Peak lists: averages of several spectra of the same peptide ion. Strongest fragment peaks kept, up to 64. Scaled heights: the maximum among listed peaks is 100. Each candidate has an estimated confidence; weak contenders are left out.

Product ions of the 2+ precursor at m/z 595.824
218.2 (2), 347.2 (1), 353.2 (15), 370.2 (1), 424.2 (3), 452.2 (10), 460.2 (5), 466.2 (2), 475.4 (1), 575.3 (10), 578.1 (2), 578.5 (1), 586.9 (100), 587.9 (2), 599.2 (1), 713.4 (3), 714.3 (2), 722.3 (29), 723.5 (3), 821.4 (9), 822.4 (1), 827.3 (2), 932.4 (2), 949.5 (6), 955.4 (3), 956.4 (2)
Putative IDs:
1. QLQVFDLEAK [0.99]
Modified residues: none | Chemical formula: C54H87N13O17 | Monoisotopic mass: 1189.6343 Da | Matched intensity: 89% | Protein: Probable clathrin heavy chain (chc1, Q10161) | Location: 87-96 | Organism: Schizosaccharomyces pombe
Fragment annotation: 586.9 is p-H2O++, 722.3 is y6, 353.2 is b3-NH3, 575.3 is y5, 452.2 is b4-NH3, 821.4 is y7, 949.5 is y8, 460.2 is y4, 955.4 is b8-H2O, 713.4 is b6-H2O, 218.2 is y2, 347.2 is y3, 822.4 is y7 isotope, 370.2 is b3

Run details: Taxon: Schizosaccharomyces pombe. Precursor fragmentation: CID. Fragment masses are of low resolution, good to about 0.5 m/z.